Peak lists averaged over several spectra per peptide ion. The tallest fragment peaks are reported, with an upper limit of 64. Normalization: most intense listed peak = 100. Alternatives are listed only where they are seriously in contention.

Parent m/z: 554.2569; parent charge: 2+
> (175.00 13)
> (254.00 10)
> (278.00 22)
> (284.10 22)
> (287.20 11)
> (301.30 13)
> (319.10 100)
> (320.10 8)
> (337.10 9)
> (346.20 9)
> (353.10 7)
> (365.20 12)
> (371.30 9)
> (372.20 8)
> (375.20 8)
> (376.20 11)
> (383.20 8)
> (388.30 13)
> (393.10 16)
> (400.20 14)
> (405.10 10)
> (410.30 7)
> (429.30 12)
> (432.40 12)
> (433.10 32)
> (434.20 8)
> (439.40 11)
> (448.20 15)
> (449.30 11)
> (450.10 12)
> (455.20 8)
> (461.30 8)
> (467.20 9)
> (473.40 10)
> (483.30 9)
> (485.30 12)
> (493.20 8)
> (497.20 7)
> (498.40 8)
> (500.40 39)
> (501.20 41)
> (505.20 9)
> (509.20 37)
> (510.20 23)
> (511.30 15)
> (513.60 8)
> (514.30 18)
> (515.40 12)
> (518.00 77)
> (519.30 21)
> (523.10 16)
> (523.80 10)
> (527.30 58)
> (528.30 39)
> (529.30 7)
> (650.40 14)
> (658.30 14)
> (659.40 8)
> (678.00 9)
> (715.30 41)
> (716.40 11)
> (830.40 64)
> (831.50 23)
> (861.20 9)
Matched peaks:
175.00: y1
278.00: b2
319.10: y3
393.10: b3
433.10: b4-NH3
434.20: b4-NH3 M+1
448.20: y4
450.10: b4
658.30: y6
659.40: y6 M+1
715.30: y7
716.40: y7 M+1
830.40: y8
831.50: y8 M+1
Proposed peptide: YNDGIPEGSR (0.98)
From protein: Putative voltage-gated potassium channel subunit beta (SPCC965.06, O59826)
Taxon: Schizosaccharomyces pombe
Order not shown by the fragments: Y1-N2, I5-P6, G8-S9

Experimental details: The sample comes from Schizosaccharomyces pombe. Dissociation method: CID. Fragment m/z values are accurate only to about 0.5.